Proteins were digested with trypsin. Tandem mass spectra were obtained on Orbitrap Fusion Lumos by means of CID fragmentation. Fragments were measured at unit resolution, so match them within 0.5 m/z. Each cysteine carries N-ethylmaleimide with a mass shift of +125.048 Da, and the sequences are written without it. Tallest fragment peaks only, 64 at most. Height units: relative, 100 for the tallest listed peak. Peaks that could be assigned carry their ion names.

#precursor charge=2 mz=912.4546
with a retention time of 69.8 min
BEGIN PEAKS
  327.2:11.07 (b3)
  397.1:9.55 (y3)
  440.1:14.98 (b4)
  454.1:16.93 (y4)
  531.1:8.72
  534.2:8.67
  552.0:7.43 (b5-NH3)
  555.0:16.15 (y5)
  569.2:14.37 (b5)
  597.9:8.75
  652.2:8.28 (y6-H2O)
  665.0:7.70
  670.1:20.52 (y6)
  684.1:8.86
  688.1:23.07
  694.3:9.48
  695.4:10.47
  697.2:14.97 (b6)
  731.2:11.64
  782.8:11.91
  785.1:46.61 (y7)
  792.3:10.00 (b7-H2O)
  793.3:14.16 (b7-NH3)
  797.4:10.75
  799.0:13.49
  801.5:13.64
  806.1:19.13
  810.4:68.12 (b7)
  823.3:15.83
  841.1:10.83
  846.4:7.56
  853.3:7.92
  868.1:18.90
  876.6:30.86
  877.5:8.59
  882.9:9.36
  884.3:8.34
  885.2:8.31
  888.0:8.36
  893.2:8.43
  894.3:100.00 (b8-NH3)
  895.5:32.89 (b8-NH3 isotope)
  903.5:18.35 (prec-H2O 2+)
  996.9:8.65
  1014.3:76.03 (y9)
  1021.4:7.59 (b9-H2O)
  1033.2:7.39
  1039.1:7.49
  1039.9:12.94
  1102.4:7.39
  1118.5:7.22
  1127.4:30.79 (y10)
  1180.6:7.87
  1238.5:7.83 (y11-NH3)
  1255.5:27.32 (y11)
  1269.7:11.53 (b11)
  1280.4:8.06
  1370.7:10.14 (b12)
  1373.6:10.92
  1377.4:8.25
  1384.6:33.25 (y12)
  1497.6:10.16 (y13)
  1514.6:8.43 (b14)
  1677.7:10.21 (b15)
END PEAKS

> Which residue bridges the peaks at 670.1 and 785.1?
The gap comes to 115.0. The residue that fits is aspartate (D), residue mass 115.0.

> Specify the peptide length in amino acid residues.
Its length is 16 residues.

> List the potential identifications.
#1 VINIEQLTQDDTGSYK [99%]

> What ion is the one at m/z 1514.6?
At m/z 1514.6: b14, corresponding to the first 14 residues (VINIEQLTQDDTGS), charge 1+.

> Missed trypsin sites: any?
It has none.

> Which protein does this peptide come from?
Polymeric immunoglobulin receptor (Pigr, O70570), residues 94 to 109.